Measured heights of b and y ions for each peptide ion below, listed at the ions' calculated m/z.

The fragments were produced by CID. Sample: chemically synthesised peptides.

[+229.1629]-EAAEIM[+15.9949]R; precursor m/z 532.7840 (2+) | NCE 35
359.2128	0.010 b1
430.2499	0.010 b2
435.2384	0.030 y3
501.2870	1.000 b3
630.3297	0.080 b4
743.4137	0.030 b5
890.4491	0.010 b6

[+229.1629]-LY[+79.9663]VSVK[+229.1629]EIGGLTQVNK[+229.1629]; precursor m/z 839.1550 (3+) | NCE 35
343.2543	0.300 b1
359.2265	0.070 y4++
376.2757	0.480 y1
466.2923	0.010 y6++
490.3187	0.450 y2
494.8031	0.030 y7++
523.3138	0.060 y8++
579.8558	0.020 y9++
586.2839	0.140 b2
589.3871	0.290 y3
614.8590	0.340 b6++
644.3771	0.060 y10++
679.3802	0.830 b7++
685.3524	0.130 b3
717.4457	0.280 y4
735.9223	0.930 b8++
764.4330	0.490 b9++
772.3844	0.090 b4
792.9438	0.430 b10++
818.4933	1.000 y5
823.0061	0.410 y11++
849.4858	0.270 b11++
871.4528	0.020 b5
872.5403	0.120 y12++
900.0096	0.110 b12++
916.0563	0.180 y13++
931.5774	0.150 y6
964.0389	0.170 b13++
965.5905	0.150 y14++
988.5989	0.180 y7
1013.5731	0.370 b14++
1045.6204	0.660 y8
1070.5946	0.170 b15++
1087.1053	0.190 y15++
1158.7043	0.220 y9
1228.7107	0.010 b6
1287.7469	0.140 y10
1357.7533	0.020 b7
1470.8373	0.050 b8
1527.8588	0.020 b9
1697.9644	0.020 b11

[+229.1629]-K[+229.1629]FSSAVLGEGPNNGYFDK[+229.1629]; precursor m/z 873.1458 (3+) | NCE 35
376.2757	0.638 y1
429.7316	0.043 y5++
454.7839	0.128 b4++
486.7531	0.277 y6++
490.3025	0.255 b5++
491.3027	0.149 y2
539.8367	0.255 b6++
587.4281	0.064 b1
592.3009	0.149 y8++
596.3787	0.426 b7++
620.8116	0.277 y9++
624.8895	0.170 b8++
638.3711	0.319 y3
685.3329	0.085 y10++
689.4108	0.596 b9++
713.8436	0.149 y11++
717.9215	0.213 b10++
734.4965	0.043 b2
766.4479	0.064 b11++
770.3857	0.043 y12++
801.4344	0.213 y4
819.9199	0.383 y13++
823.4693	0.489 b12++
855.4385	0.681 y14++
858.4559	1.000 y5
880.4908	0.021 b13++
898.9545	0.043 y15++
908.5605	0.085 b4
942.4705	0.085 y16++
972.4988	0.149 y6
979.5977	0.043 b5
990.5332	0.192 b15++
1016.0047	0.085 y17++
1064.0674	0.106 b16++
1078.6661	0.149 b6
1086.5417	0.085 y7
1121.5808	0.298 b17++
1183.5945	0.149 y8
1191.7501	0.170 b7
1240.6160	0.234 y9
1248.7716	0.043 b8
1369.6586	0.128 y10
1377.8142	0.106 b9
1426.6801	0.085 y11
1434.8357	0.064 b10
1539.7640	0.043 y12

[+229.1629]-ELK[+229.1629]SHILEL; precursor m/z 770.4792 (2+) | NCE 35
359.2128	0.040 b1
458.7970	0.030 b4++
472.2969	0.020 b2
527.3265	0.630 b5++
583.8685	0.670 b6++
624.3715	0.010 y5
640.4105	0.610 b7++
704.9318	1.000 b8++
711.4036	0.010 y6
829.5547	0.060 b3
916.5868	0.030 b4
1053.6458	0.030 b5
1068.6615	0.030 y7
1166.7297	0.010 b6
1181.7455	0.040 y8

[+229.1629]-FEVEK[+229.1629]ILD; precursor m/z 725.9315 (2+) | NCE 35
377.2386	0.080 b1
506.2812	0.210 b2
546.3287	0.330 b5++
602.8707	0.590 b6++
605.3496	0.090 b3
659.4128	1.000 b7++
734.3922	0.100 b4
846.5134	0.090 y5
945.5818	0.160 y6
1074.6244	0.110 y7
1204.7341	0.010 b6

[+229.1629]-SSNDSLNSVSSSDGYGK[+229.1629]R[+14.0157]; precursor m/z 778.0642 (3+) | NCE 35
317.2022	0.020 b1
404.2343	0.030 b2
412.2530	1.000 y5++
469.7665	0.020 y6++
513.2825	0.010 y7++
518.2772	0.050 b3
556.7985	0.030 y8++
600.3145	0.070 y9++
603.4139	0.040 y3
633.3041	0.390 b4
649.8488	0.020 y10++
693.3647	0.060 y11++
720.3362	0.120 b5
750.3862	0.080 y12++
766.4773	0.110 y4
806.9282	0.030 y13++
823.4988	0.130 y5
833.4202	0.120 b6
850.4443	0.550 y14++
907.9577	0.020 y15++
938.5257	0.030 y6
947.4631	0.070 b7
964.9792	0.040 y16++
1008.4952	0.070 y17++
1025.5577	0.030 y7
1034.4952	0.060 b8
1072.5291	0.120 b17++
1112.5897	0.040 y8
1133.5636	0.050 b9
1199.6218	0.100 y9
1220.5956	0.020 b10
1298.6902	0.010 y10
1385.7222	0.010 y11
1509.6866	0.220 b13

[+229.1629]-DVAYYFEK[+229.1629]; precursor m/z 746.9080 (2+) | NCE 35
345.1971	1.000 b1
376.2757	0.780 y1
408.2287	0.010 y4++
444.2656	0.570 b2
489.7603	0.090 y5++
505.3183	0.170 y2
515.3027	0.600 b3
525.2789	0.020 y6++
574.8131	0.070 y7++
652.3867	0.510 y3
678.3660	0.520 b4
815.4501	0.570 y4
841.4293	0.300 b5
978.5134	0.490 y5
988.4977	0.180 b6
1049.5505	0.460 y6
1117.5403	0.290 b7
1148.6189	0.320 y7

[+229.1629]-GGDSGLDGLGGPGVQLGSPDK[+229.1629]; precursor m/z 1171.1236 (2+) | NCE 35
376.2757	0.180 y1
459.2401	0.250 b3
491.3027	0.010 y2
546.2721	0.030 b4
588.3555	0.200 y3
603.2936	0.040 b5
675.3875	0.060 y4
716.3776	0.060 b6
732.4089	0.180 y5
813.4385	0.040 y15++
831.4046	1.000 b7
845.4930	0.120 y6
888.4260	0.080 b8
973.5516	0.160 y7
1001.5101	0.180 b9
1058.5316	0.110 b10
1072.6200	0.030 y8
1115.5530	0.160 b11
1129.6415	0.020 y9
1212.6058	0.010 b12
1226.6942	0.150 y10
1269.6273	0.040 b13
1283.7157	0.110 y11
1340.7372	0.260 y12
1368.6957	0.130 b14
1453.8212	0.020 y13
1496.7543	0.110 b15
1510.8427	0.720 y14
1609.8383	0.100 b16
1625.8696	0.040 y15
1666.8597	0.050 b17
1753.8918	0.100 b18
1795.9751	0.010 y17
1883.0072	0.120 y18
1965.9716	0.140 b20